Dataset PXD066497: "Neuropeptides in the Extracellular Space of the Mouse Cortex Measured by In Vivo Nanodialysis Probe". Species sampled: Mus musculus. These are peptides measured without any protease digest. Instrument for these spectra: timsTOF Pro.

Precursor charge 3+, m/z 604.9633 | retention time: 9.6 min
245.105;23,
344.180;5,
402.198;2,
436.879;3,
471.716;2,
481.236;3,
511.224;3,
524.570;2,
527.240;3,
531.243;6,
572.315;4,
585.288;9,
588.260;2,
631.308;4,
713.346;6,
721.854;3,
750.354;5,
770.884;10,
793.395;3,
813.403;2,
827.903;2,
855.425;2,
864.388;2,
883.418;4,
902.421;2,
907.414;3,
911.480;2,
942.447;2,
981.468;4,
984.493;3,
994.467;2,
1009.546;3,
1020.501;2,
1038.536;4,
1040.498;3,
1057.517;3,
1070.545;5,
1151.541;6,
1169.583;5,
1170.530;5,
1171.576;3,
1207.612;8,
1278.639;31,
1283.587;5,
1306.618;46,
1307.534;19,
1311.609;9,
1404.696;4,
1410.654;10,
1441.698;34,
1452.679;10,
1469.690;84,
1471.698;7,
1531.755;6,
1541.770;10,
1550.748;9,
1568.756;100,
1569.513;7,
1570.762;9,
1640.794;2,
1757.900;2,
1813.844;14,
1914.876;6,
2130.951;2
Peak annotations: y(3) +VPE (344.180), y(14)(2+) (827.903), b(4) (402.198), b(5) +E (531.243), b(6) +G (588.260), b(8) +PK (813.403), b(9) +E (942.447), b(11) +VQ (1169.583), b(11)(2+) (585.288), b(12) +H (1306.618), b(13) +Y (1469.690), b(14) +V (1568.756), y(10)-18 (1207.612), b(11)-18 (1151.541), b(13)-17 (1452.679), b(14)-18 (1550.748), a(12) (1278.639), a(13) (1441.698)
Top candidate: GTKDEGPKEVQHYVPE (prob. 99%)
Formula: C79H121N21O28
Calculated monoisotopic mass: 1811.8690 Da
Mass error: -0.5 ppm
Share of listed intensity explained: 61%
Cleavages seen: 10 of 15
Source protein: G-protein coupled receptor 37-like 1 (Gpr37l1, Q99JG2)
Position in protein: 47-62
Species: Mus musculus
Precursor neutral mass: 1811.868 Da